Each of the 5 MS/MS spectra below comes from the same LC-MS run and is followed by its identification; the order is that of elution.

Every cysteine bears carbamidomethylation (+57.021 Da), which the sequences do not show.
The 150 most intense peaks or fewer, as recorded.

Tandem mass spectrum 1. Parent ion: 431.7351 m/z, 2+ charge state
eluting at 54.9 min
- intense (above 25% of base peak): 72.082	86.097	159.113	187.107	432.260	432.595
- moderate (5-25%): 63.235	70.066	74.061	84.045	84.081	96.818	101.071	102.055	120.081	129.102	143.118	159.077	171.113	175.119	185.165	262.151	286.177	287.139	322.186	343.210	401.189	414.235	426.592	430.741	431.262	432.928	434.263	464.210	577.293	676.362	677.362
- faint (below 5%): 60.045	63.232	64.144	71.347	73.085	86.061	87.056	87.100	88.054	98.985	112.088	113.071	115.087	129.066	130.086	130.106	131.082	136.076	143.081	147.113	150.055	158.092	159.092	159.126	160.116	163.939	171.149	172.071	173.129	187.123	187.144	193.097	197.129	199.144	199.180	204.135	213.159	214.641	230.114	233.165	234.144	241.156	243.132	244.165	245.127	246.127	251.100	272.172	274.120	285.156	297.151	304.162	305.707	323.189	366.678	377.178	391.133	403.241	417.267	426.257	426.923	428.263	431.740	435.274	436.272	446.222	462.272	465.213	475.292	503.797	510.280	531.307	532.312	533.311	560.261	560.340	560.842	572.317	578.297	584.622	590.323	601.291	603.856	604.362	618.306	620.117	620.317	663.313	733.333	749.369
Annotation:
159.113  a2
86.097  L/I immonium
72.082  V immonium
187.107  b2
577.293  y5
676.362  y6
262.151  y2
464.210  y4
175.119  y1
185.165  internal VL-CO
677.362  y6 iso1
286.177  b3
213.159  internal VL
171.149  internal VV-CO
578.297  y5 iso1
160.116  a2 iso1
73.085  V immonium iso1
158.092  y1-NH3
465.213  y4 iso1
560.261  y5-NH3
112.088  R-NH3 immonium
199.144  internal VV
60.045  a1
87.100  L/I immonium iso1
245.127  y2-NH3
377.178  y3
Best candidate: SVVLSDSR
Probability correct: 99%
Precursor error: +0.1 ppm | Precursor neutral mass: 861.456 Da

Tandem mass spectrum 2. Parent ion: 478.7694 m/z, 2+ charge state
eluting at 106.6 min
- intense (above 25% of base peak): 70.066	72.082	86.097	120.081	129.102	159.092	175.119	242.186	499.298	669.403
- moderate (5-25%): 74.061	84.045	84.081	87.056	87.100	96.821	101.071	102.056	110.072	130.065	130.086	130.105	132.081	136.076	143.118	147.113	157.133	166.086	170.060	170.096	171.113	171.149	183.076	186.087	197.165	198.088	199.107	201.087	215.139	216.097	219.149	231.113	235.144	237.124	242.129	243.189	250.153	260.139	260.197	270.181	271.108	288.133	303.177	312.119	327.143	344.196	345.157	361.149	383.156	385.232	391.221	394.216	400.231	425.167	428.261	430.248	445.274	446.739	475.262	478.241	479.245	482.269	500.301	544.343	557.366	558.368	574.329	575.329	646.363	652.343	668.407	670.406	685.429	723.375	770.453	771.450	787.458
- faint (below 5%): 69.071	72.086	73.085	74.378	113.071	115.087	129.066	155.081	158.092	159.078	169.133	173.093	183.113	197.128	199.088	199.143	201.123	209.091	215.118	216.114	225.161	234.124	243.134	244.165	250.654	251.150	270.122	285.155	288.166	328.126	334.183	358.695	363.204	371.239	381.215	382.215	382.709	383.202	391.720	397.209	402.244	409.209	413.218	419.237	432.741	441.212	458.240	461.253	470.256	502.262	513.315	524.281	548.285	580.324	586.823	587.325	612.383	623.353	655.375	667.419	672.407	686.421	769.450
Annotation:
86.097  L/I immonium
72.082  V immonium
499.298  y4
669.403  y6
159.092  W immonium
70.066  P immonium
175.119  y1
770.453  y7
250.153  y4++
84.045  Q-NH3 immonium
670.406  y6 iso1
500.301  y4 iso1
101.071  Q immonium
260.139  a2
74.061  T immonium
327.143  b3-H2O
288.133  b2
430.248  a4
482.269  y4-NH3
345.157  b3
771.450  y7 iso1
303.177  y2
87.100  L/I immonium iso1
470.256  precursor-NH3++
250.654  y4++ iso1
402.244  y3
612.383  y5
270.122  b2-H2O
158.092  y1-NH3
458.240  b4
73.085  V immonium iso1
Best candidate: WTGIPVQR
Probability correct: 99%
Precursor error: +0.3 ppm | Precursor neutral mass: 955.524 Da

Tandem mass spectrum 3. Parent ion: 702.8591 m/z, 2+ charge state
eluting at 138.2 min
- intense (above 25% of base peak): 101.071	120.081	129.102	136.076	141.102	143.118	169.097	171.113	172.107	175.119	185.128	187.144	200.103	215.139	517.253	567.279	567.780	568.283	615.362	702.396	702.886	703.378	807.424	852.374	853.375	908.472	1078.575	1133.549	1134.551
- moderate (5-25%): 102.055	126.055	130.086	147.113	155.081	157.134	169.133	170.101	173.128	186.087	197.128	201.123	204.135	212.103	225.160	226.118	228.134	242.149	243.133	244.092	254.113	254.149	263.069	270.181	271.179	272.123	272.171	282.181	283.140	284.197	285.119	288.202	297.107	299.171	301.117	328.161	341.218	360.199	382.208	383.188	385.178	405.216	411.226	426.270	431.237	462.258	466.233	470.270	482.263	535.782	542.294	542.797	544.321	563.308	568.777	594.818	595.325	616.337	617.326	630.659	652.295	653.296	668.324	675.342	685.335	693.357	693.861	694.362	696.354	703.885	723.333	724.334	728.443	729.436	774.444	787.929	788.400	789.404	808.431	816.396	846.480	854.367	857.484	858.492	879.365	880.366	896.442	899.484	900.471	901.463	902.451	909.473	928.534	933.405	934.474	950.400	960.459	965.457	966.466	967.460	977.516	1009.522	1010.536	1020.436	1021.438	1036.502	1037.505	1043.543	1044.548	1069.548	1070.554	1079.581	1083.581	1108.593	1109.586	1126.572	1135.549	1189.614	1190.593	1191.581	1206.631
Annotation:
101.071  Q immonium
175.119  y1
187.144  a2
215.139  b2
615.362  y6
1043.543  y10
728.443  y7
544.321  y5
857.484  y8
1190.593  y11
431.237  y4
360.199  y3
197.128  b2-H2O
102.055  E immonium
858.492  y8 iso1
928.534  y9
1044.548  y10 iso1
Best candidate: TLM(+15.99)DAELALAGQR
Probability correct: 90%
Precursor error: -3.0 ppm | Precursor neutral mass: 1403.704 Da
Another precursor seems to contribute: GLVPAIEAADAM(+15.99)TK, charge 2, m/z 701.86; its peaks: y1 147.113, b2 171.113, b3 270.181, y4 466.233, y6 652.295, y7 723.333, y8 852.374, y9 965.457, y10 1036.502, y11 1133.549

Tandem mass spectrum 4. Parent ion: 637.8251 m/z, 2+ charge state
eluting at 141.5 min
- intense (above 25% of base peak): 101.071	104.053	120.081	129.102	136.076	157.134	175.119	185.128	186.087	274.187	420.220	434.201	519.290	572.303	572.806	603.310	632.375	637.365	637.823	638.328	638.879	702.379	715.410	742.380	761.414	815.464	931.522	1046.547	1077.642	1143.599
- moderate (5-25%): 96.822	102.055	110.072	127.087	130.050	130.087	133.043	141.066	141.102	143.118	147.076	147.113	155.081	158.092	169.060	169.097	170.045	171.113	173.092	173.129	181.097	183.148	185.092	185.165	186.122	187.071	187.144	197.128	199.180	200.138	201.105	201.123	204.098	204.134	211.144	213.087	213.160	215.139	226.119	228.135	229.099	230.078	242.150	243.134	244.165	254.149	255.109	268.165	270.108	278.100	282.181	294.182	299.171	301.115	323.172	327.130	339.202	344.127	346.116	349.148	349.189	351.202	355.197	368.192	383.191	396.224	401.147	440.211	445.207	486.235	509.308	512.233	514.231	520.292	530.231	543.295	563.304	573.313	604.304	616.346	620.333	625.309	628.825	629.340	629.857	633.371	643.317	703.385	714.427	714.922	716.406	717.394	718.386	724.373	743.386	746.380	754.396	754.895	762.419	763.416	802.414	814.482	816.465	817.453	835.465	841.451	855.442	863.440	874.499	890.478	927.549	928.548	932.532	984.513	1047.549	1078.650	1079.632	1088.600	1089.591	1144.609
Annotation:
637.823  precursor++
572.303  y11++
638.328  precursor++ iso1
761.414  y7
175.119  y1
519.290  y5
572.806  y11++ iso1
104.053  M immonium
1046.547  y10
632.375  y6
420.220  y4
1143.599  y11
931.522  y9
486.235  a5
762.419  y7 iso1
270.108  internal PDG
1047.549  y10 iso1
102.055  E immonium
383.191  internal PDGI
201.105  a2
344.127  b3
512.233  internal PDGIE
763.416  y7 iso2
1144.609  y11 iso1
628.825  precursor-H2O++
563.304  y11-H2O++
874.499  y8
401.147  b4
514.231  b5
229.099  b2
573.313  y11++ iso2
158.092  y1-NH3
932.532  y9 iso1
520.292  y5 iso1
Best candidate: MPDGIELVASSR
Probability correct: 99%
Precursor error: +1.6 ppm | Precursor neutral mass: 1273.636 Da

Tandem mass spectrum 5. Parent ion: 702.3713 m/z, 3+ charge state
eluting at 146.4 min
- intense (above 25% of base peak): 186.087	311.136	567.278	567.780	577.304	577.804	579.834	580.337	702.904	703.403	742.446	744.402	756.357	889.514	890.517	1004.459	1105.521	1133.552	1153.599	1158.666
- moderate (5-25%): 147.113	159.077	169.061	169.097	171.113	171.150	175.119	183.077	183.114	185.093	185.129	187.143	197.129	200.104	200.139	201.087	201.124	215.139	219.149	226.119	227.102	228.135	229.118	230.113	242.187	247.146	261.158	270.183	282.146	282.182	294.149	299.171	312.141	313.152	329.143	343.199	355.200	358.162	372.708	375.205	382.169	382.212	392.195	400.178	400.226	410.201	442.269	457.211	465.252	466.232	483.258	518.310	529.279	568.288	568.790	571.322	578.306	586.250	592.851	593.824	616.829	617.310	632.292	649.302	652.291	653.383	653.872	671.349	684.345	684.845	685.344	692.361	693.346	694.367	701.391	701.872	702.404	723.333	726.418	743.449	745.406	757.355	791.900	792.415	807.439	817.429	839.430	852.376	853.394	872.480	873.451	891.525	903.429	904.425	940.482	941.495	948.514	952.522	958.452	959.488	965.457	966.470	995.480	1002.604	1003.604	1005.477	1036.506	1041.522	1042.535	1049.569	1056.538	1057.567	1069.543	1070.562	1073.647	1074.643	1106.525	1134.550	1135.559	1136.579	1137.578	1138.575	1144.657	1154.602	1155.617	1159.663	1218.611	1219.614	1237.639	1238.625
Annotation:
577.304  y10++
577.804  y10++ iso1
744.402  y6
1153.599  y10
578.306  y10++ iso2
1154.602  y10 iso1
745.406  y6 iso1
1056.538  y9
175.119  y1
518.310  y4
726.418  b7
1137.578  y10-NH3 iso1
282.182  b3-H2O
1136.579  y10-NH3
171.150  a2
959.488  y8
952.522  b9
1049.569  b10
1138.575  y10-NH3 iso2
372.708  y6++
Best candidate: VVTLQANPEPPSQPEPFVR
Probability correct: 90%
Precursor error: -1.5 ppm | Precursor neutral mass: 2104.092 Da

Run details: Conditions of this sample: organism: Synechococcus; treatment: uninfected. Proteolysis was carried out with trypsin. Acquired on Q Exactive with HCD.